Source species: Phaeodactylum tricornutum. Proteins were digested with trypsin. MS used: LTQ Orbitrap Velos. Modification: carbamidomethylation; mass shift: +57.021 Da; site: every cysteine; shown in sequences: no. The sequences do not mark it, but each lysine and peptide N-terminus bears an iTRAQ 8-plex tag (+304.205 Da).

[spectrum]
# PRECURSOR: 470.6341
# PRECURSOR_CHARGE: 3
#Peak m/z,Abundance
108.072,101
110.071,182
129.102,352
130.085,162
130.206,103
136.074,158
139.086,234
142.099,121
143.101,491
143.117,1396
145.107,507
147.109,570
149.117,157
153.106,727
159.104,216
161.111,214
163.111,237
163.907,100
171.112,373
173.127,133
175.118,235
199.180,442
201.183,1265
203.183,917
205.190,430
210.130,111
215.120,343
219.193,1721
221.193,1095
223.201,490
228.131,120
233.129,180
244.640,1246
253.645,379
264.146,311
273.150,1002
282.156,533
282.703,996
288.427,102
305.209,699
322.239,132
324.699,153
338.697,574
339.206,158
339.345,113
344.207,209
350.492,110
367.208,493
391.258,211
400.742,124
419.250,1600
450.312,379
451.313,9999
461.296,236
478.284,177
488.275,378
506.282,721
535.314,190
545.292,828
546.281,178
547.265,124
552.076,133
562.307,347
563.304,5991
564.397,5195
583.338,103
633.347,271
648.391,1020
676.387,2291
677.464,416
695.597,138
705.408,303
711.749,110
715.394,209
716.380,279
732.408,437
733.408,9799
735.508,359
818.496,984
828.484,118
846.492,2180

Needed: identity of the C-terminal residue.
K, lysine.

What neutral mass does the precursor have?
In daltons, 1408.880, from (m/z − 1.00728) × 3.

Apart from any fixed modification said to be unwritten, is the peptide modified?
No, none.

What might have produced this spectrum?
NSGLGLLK
Estimated confidence: 99%
Other contenders: none

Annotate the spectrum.
451.313 [y1+] | 564.397 [y2+] | 282.703 [y2++] | 419.250 [b1+] | 506.282 [b2+] | 563.304 [b3+] | 676.387 [b4+] | 733.408 [b5+] | 846.492 [b6+] | 488.275 [b2-H2O+] | 545.292 [b3-H2O+] | 546.281 [b3-NH3+] | 715.394 [b5-H2O+] | 716.380 [b5-NH3+] | 828.484 [b6-H2O+] | 391.258 [a1+] | 478.284 [a2+] | 535.314 [a3+] | 648.391 [a4+] | 818.496 [a6+] | 143.117 [int(GL-CO)] | 171.112 [int(GL)] | 228.131 [int(GLG)] | 305.209 [whole tag]

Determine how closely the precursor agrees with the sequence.
Taking 470.6361 as the calculated m/z, the error equals -4.1 ppm.

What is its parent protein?
Thioredoxin domain-containing protein (PTTT1_LOCUS926, A0A8J9T430), residues 154 to 161.